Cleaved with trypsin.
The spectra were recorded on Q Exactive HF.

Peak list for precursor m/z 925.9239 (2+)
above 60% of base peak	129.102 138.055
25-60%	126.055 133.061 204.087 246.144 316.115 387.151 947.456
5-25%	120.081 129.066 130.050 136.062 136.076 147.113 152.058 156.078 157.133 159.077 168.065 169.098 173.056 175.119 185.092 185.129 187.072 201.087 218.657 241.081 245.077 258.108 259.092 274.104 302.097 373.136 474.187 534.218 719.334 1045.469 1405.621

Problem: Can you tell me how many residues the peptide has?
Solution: The peptide has 18 residues.

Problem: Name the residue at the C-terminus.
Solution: Asparagine, symbol N.

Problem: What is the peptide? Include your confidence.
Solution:
1. AGEEFGKEVNATGDEAIN | confident

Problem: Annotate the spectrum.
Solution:
- 120.081: immonium F
- 129.066: b2
- 133.061: y1
- 246.144: y2
- 258.108: b3
- 274.104: int(TGD)
- 302.097: int(GDE)
- 316.115: int(GEE)
- 373.136: int(GDEA)
- 387.151: b4
- 534.218: b5
- 719.334: b7
- 947.456: b9
- 1405.621: b14

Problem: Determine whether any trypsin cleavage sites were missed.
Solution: 1, C-terminal to K7.

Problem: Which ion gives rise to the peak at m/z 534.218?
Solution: m/z: 534.218 | Ion: b5 | Description: the first 5 residues (AGEEF), charge 1+

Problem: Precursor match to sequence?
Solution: From the calculated m/z, 925.9238, an error of +0.1 ppm follows.

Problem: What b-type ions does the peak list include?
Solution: b2, b3, b4, b5, b7, b9 and b14.